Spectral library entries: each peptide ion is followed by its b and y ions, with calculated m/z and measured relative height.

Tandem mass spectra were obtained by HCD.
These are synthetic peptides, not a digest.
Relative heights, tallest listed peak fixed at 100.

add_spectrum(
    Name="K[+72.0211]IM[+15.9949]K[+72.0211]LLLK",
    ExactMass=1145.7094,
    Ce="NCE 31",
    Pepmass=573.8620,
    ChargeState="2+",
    MZ=np.array([147.113,833.516,314.207,260.197,461.243,661.359,373.281,486.365,774.443,887.527,686.481,946.601,1000.611]),
    i=np.array([100,54,48,39,38,23,22,20,20,17,12,9,2]),
    ann=["y1","y6","b2","y2","b3","b4","y3","y4","b5","b6","y5","y7","b7"]
)

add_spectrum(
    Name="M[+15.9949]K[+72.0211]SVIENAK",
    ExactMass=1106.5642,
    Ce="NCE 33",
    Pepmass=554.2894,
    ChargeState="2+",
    MZ=np.array([760.420,147.113,574.320,461.235,348.159,673.388,332.193,218.150,435.191,960.536,534.259]),
    i=np.array([100,63,44,41,40,29,26,16,11,9,5]),
    ann=["y7","y1","y5","y4","b2","y6","y3","y2","b3","y8","b4"]
)

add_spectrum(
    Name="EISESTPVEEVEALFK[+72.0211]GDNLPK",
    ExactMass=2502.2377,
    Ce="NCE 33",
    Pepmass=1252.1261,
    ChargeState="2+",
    MZ=np.array([244.166,990.525,643.341,1303.689,1856.964,843.457,1174.647,1103.609,471.293,1402.758,243.134,1660.843,1531.800,459.209,330.166,357.250,147.113,586.320,1759.911,647.288,1958.012]),
    i=np.array([100,100,89,73,67,57,57,51,42,41,30,29,26,24,18,14,13,12,9,8,7]),
    ann=["y2","y8","y6","y11","y16","y7","y10","y9","y4","y12","b2","y14","y13","b4","b3","y3","y1","y5","y15","b6","y17"]
)

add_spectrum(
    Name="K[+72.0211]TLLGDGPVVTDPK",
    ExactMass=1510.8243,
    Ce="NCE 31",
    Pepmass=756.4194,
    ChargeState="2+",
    MZ=np.array([757.409,244.166,302.171,984.500,415.255,147.113,812.451,1210.668,460.240,549.295,1097.584,927.478,528.339,427.735,559.309,477.269,953.530,1311.715,1153.646]),
    i=np.array([100,78,55,52,50,40,33,29,17,17,16,16,13,7,5,2,1,1,1]),
    ann=["b7","y2","b2","y10","b3","y1","y8","y12","y4","y11^2","y11","y9","b4","b8^2","y5","b9^2","b9","y13","b11"]
)

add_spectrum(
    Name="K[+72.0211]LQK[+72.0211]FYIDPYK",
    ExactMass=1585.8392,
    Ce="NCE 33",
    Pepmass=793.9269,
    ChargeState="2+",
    MZ=np.array([407.229,945.472,442.266,1145.588,1273.646,522.256,314.207,798.403,147.113,310.176,635.340,642.382,1386.730,789.451,952.514]),
    i=np.array([100,44,38,33,31,31,30,25,19,17,14,14,14,6,3]),
    ann=["y3","y7","b3","y8","y9","y4","b2","y6","y1","y2","y5","b4","y10","b5","b6"]
)

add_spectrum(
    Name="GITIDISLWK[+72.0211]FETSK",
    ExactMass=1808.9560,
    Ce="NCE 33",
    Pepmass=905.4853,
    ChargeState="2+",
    MZ=np.array([272.160,171.113,335.193,234.145,500.271,147.113,464.235,611.304,385.245,613.356,700.388]),
    i=np.array([100,55,44,33,32,24,11,11,10,4,4]),
    ann=["b3","b2","y3","y2","b5","y1","y4","y5","b4","b6","b7"]
)